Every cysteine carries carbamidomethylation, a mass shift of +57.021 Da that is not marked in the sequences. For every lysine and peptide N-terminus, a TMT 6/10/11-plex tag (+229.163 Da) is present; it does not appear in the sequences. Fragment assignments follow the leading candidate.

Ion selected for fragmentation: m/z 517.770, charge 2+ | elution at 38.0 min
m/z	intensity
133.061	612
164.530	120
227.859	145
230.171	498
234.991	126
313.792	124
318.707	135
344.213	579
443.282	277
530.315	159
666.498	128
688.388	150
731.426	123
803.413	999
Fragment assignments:
133.06	y1
344.21	b1
443.28	b2
530.32	b3
688.39	b5
803.41	b6
230.17	tag ion
Sequences that fit:
* NVSTGDVN (prob. 99%)
Mods: only the fixed ones
Molecular formula: C39[13C]4H72N11[15N]O17
Matched intensity: 78%
Neutral mass: 1033.525 Da
Peptide ends: one end was not made by the enzyme
Residues whose order the peaks leave open: T4-G5

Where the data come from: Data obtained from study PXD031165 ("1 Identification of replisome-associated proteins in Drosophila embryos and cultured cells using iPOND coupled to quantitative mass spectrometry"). Source organism: Drosophila melanogaster. Sample conditions: extract: iPOND streptavidin pull-down of EdU-labelled nascent chromatin; multiplexed conditions: EdU pulse and thymidine chase replicates. The sample was digested using trypsin. Tandem mass spectra were obtained by HCD.